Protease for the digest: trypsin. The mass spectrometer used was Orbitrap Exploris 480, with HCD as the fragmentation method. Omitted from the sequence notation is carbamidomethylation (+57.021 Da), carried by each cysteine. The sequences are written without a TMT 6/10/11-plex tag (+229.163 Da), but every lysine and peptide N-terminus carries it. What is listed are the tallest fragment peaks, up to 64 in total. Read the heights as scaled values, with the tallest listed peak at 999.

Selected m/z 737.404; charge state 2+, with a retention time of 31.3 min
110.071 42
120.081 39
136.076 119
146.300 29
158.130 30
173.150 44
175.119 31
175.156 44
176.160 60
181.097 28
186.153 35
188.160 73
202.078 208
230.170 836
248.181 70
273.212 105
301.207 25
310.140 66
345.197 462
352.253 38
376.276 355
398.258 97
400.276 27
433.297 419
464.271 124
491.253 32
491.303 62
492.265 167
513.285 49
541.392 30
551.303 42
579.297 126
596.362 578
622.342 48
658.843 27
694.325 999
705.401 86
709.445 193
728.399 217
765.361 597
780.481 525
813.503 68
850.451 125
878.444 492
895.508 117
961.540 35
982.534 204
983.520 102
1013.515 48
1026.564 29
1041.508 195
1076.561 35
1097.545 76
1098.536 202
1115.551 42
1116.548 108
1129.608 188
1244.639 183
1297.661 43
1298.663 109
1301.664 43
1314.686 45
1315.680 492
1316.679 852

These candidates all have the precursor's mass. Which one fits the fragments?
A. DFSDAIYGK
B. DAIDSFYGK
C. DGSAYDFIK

Best fit: A
Ion matches (b and y): 16 for A, 8 for B and 4 for C.

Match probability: 99%
Peak annotations:
120.081,Imm-F
136.076,Imm-Y
230.170,intact tag
345.197,b1
376.276,y1
433.297,y2
464.271,a2
492.265,b2
551.303,a3
579.297,b3
596.362,y3
694.325,b4
709.445,y4
728.399,precursor-H2O²⁺
765.361,b5
780.481,y5
850.451,a6
878.444,b6
895.508,y6
982.534,y7
1013.515,a7
1041.508,b7
1098.536,b8
1129.608,y8